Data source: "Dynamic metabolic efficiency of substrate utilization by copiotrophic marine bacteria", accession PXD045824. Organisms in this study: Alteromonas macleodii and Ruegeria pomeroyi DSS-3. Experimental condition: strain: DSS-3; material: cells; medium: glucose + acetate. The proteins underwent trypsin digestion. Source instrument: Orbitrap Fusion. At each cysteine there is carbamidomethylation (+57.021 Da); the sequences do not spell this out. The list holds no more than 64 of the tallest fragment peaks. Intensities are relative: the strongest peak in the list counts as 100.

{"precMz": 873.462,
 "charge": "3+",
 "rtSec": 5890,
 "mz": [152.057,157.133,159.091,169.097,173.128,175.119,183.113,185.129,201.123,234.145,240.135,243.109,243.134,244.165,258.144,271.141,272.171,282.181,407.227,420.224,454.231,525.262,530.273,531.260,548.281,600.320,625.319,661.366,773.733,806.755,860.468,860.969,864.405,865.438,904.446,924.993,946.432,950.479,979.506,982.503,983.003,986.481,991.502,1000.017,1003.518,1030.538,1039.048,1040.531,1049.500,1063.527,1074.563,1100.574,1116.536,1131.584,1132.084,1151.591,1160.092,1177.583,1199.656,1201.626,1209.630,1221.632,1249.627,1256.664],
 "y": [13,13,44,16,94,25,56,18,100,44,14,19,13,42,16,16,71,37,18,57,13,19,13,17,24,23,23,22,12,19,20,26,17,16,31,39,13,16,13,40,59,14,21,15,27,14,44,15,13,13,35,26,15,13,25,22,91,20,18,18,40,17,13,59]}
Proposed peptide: VTVGNALDEGRHIGPVVNELQWSK (confidence 0.99)
Modifications: none
Calculated monoisotopic mass: 2617.3612 Da
Share of listed intensity explained: 76%
Bond coverage: 17 of 23
Protein's organism: Ruegeria pomeroyi
Observed mass: 2617.364 Da
Interpreted peaks: {"y2": 234.145, "y3": 420.224, "y4": 548.281, "y5": 661.366, "y7": 904.446, "y8": 1003.518, "y10++": 600.320, "y11": 1256.664, "y15++": 860.468, "y16++": 924.993, "y17++": 982.503, "y18++": 1039.048, "y19++": 1074.563, "y20++": 1131.584, "y21++": 1160.092, "y21+++": 773.733, "y22++": 1209.630, "y22+++": 806.755, "b2": 201.123, "b12": 1249.627, "b12++": 625.319, "b19++": 979.506, "y4-H2O": 530.273, "y4-NH3": 531.260, "y18-NH3++": 1030.538, "y21-NH3++": 1151.591, "b2-H2O": 183.113, "b3-H2O": 282.181, "b5-NH3": 454.231, "b6-NH3": 525.262, "a2": 173.128, "a12": 1221.632, "internal AL-CO": 157.133, "internal AL": 185.129, "internal TVG-H2O": 240.135, "internal GNA": 243.109, "internal EL": 243.134, "internal TVG": 258.144, "internal VGN": 271.141, "imm(W)": 159.091, "y15++ 13C": 860.969, "y17++ 13C": 983.003, "y20++ 13C": 1132.084}